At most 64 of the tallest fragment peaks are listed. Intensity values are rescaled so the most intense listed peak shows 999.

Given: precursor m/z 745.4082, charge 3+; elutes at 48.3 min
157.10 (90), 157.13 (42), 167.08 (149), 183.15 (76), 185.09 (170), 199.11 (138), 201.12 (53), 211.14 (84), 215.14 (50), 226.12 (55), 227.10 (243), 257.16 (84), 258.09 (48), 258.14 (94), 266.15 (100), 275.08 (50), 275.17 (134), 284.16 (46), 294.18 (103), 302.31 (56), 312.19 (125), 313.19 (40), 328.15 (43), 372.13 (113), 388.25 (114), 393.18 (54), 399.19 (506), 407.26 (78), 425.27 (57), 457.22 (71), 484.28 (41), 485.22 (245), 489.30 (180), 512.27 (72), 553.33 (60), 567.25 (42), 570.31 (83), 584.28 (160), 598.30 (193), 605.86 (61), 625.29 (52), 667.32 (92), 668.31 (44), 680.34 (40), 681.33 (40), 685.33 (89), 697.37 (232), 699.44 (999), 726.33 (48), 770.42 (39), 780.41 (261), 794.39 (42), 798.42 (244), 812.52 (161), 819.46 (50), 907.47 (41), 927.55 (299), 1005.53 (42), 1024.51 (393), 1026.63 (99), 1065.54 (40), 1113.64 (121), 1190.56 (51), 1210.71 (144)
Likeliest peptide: IPC[+57.0215]NIVTPEPSVDIPITIQK
Match probability: 0.99
Monoisotopic mass: 2233.2028 Da
Mass error: -0.0 ppm
Backbone bonds with an ion: 14 of 19
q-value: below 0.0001
Peak annotations: [(157.10, "int. PS-CO"), (167.08, "int. PS-H2O"), (183.15, "a2"), (185.09, "int. PS"), (199.11, "int. TP"), (201.12, "int. VT"), (211.14, "b2"), (215.14, "int. IT"), (227.10, "int. PE"), (257.16, "y2-H2O"), (258.09, "int. PC[+57.0215]"), (258.14, "y2-NH3"), (266.15, "int. PSV-H2O"), (275.08, "int. C[+57.0215]N"), (275.17, "y2"), (284.16, "int. PSV"), (294.18, "int. PIT-H2O"), (312.19, "int. PIT"), (328.15, "int. TPE"), (372.13, "int. PC[+57.0215]N"), (388.25, "y3"), (399.19, "int. PSVD"), (425.27, "int. IPIT"), (457.22, "a4"), (485.22, "b4"), (489.30, "y4"), (512.27, "int. PSVDI"), (553.33, "int. PITIQ"), (570.31, "a5"), (584.28, "int. PC[+57.0215]NIV"), (598.30, "b5"), (605.86, "y11++"), (625.29, "int. PEPSVD"), (680.34, "b6-NH3"), (685.33, "int. PC[+57.0215]NIVT"), (697.37, "b6"), (699.44, "y6"), (770.42, "a7"), (780.41, "b7-H2O"), (798.42, "b7"), (812.52, "y7"), (927.55, "y8"), (1024.51, "b9"), (1026.63, "y9"), (1113.64, "y10"), (1210.71, "y11")]

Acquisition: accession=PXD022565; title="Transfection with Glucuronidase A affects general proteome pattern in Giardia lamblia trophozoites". The sample originates from Giardia duodenalis assemblage B. Experimental condition: strain: WBC6; material: trophozoites; genotype: wild type (untransfected); medium: modified TYI-S-33. Peptides were generated by digestion with trypsin. Tandem mass spectra were obtained on Q Exactive HF by means of HCD fragmentation.